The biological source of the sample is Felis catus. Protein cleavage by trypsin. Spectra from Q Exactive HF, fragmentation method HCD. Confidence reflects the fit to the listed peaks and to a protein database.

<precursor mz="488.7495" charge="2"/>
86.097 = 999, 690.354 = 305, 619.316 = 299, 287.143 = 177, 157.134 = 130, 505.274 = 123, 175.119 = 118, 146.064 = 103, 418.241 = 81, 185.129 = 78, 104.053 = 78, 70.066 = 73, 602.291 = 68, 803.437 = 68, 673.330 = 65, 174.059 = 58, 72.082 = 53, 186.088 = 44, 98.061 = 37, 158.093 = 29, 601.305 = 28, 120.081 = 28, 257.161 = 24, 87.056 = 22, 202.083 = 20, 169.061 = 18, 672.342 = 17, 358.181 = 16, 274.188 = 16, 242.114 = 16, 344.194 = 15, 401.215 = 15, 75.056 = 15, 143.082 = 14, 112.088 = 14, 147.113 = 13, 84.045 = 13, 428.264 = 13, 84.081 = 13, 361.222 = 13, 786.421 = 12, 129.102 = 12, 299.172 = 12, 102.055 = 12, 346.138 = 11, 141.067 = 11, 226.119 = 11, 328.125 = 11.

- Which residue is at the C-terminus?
  Arginine (R).

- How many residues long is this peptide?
  Peptide length = 9 residues.

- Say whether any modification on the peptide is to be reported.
  Yes; acetylation on the N-terminus.

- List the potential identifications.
  (ac)-MLANSGSVR (0.99)

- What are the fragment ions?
  L/I immonium at 86.097, y(7) at 690.354, y(6) at 619.316, b(2) at 287.143, internal LA-CO at 157.134, y(5) at 505.274, y(1) at 175.119, a(1) at 146.064, y(4) at 418.241, internal LA at 185.129, M immonium at 104.053, y(6)-NH3 at 602.291, y(8) at 803.437, y(7)-NH3 at 673.330, b(1) at 174.059, V immonium at 72.082, internal AN at 186.088, y(1)-NH3 at 158.093, y(6)-H2O at 601.305, y(2)-NH3 at 257.161, N immonium at 87.056, internal NS at 202.083, y(7)-H2O at 672.342, b(3) at 358.181, y(2) at 274.188, y(3)-NH3 at 344.194, y(4)-NH3 at 401.215, R-NH3 immonium at 112.088, y(3) at 361.222, internal LAN at 299.172, internal NSGS at 346.138

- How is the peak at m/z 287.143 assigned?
  m/z 287.143 is identified as b(2), representing the first 2 residues (ML), charge 1+.

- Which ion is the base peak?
  m/z: 86.097 | Ion: L/I immonium | Description: the immonium ion of leucine or isoleucine